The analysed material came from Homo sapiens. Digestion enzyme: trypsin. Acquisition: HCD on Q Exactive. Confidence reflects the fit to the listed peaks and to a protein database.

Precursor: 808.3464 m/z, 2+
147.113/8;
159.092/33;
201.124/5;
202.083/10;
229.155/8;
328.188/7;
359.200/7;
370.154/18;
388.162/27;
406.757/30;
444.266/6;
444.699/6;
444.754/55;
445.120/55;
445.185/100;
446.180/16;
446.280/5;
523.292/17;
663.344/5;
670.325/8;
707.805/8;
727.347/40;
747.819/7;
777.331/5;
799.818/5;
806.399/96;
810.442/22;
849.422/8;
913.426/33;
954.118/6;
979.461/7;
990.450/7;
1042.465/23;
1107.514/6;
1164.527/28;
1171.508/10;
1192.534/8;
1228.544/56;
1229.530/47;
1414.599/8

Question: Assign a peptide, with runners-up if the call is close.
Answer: NSWGEEWGM(ox)GGYVK, secure

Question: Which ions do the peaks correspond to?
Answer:
b(4): 445.185
y(11): 1228.544
y(7): 727.347
y(8): 913.426
imm(W): 159.092
b(3): 388.162
y(9): 1042.465
b(3)-H2O: 370.154
y(5): 523.292
b(2): 202.083
y(10): 1171.508
y(2)-NH3: 229.155
y(6): 670.325
y(1): 147.113
y(12): 1414.599
y(8)-CH4SO: 849.422
y(12)(2+): 707.805
y(10)-CH4SO: 1107.514
y(7)-CH4SO: 663.344

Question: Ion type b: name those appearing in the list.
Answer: b2, b3 and b4.

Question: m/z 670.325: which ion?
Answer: m/z: 670.325 | Ion: y(6) | Description: the last 6 residues (MGGYVK), charge 1+